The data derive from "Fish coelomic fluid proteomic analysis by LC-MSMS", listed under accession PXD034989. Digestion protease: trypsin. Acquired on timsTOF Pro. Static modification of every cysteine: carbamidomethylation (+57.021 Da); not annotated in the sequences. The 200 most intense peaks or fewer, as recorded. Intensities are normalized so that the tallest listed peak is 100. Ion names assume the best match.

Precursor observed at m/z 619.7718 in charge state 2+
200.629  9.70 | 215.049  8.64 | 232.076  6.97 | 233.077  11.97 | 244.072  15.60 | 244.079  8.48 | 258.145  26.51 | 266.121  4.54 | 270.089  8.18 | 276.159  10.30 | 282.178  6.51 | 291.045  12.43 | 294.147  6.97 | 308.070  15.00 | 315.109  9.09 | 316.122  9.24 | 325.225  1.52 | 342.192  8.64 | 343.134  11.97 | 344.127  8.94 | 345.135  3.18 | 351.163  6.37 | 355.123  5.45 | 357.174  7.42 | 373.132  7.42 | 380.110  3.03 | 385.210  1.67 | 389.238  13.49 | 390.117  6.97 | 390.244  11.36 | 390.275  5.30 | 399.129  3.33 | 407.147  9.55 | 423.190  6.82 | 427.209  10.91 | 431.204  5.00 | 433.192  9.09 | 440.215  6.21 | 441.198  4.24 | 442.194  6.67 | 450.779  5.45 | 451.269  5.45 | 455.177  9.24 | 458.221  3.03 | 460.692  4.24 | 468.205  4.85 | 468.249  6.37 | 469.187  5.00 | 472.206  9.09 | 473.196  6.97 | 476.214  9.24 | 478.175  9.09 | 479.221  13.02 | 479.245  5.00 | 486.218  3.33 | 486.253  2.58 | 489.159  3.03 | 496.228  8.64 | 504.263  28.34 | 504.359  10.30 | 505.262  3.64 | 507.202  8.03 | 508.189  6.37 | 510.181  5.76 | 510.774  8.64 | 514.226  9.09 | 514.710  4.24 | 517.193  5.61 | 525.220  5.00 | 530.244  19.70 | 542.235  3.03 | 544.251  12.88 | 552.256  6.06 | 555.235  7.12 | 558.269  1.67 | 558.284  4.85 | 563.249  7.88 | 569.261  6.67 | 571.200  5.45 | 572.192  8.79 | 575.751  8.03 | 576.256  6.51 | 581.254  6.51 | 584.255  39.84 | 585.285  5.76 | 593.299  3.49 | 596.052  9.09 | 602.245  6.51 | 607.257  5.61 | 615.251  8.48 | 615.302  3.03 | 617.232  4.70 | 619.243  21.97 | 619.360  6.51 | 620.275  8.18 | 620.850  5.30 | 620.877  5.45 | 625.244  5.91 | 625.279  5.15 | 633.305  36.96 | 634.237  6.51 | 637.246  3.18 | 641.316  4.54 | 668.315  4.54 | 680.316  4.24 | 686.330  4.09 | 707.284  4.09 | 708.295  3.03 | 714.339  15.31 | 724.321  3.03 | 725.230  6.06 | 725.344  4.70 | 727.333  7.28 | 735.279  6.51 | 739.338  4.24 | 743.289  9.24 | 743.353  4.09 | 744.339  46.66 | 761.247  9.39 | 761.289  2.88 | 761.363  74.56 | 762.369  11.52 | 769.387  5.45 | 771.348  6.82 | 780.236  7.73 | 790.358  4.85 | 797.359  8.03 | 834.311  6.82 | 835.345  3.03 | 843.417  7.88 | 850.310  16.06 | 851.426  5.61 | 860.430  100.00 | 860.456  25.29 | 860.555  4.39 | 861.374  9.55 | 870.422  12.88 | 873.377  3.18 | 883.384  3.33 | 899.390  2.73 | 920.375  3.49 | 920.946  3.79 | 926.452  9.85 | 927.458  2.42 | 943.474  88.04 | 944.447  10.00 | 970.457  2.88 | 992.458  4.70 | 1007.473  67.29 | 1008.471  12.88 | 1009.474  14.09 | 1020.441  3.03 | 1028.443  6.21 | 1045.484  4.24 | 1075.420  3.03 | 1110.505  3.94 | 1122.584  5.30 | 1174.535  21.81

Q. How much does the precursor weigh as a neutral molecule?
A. First m/z − 1.00728, then × 2: 1237.529 Da.

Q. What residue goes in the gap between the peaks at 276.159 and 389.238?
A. They sit 113.079 apart, and that matches leucine or isoleucine (L/I) (residue mass 113.084).

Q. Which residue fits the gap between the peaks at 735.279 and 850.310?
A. Peak-to-peak difference 115.031; matches aspartate (D), residue mass 115.027.

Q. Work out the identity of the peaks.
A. 276.159 is y2, 389.238 is y3, 504.263 is y4, 633.305 is y5, 761.363 is y6, 860.430 is y7, 1007.473 is y8, 584.255 is y9 2+, 232.076 is b2, 478.175 is b4, 735.279 is b6, 850.310 is b7, 258.145 is y2-H2O, 486.253 is y4-H2O, 615.302 is y5-H2O, 743.353 is y6-H2O, 744.339 is y6-NH3, 843.417 is y7-NH3, 943.474 is y8-CH4SO, 552.256 is y9-CH4SO 2+, 575.751 is y9-NH3 2+, 315.109 is b3-CH4SO, 542.235 is b5-CH4SO, 899.390 is b8-CH4SO, 1075.420 is b9-NH3, 707.284 is a6, 355.123 is internal QED-H2O, 357.174 is internal VQE, 373.132 is internal QED, 472.206 is internal VQED, 486.218 is internal QEDL, 505.262 is y4 isotope, 576.256 is y9-NH3 2+ isotope, 762.369 is y6 isotope, 1008.471 is y8 isotope, 1009.474 is y8 2nd isotope

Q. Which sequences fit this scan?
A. ACM[+15.9949]VQEDLEK (99%)

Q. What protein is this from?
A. Moesin a (msna, A0A8C7PYJ6, Oncorhynchus mykiss), residues 465 to 474 (other genes whose proteins hold it: 5).

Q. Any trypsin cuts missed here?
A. It has none.

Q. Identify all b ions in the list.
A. b2, b4, b6 and b7.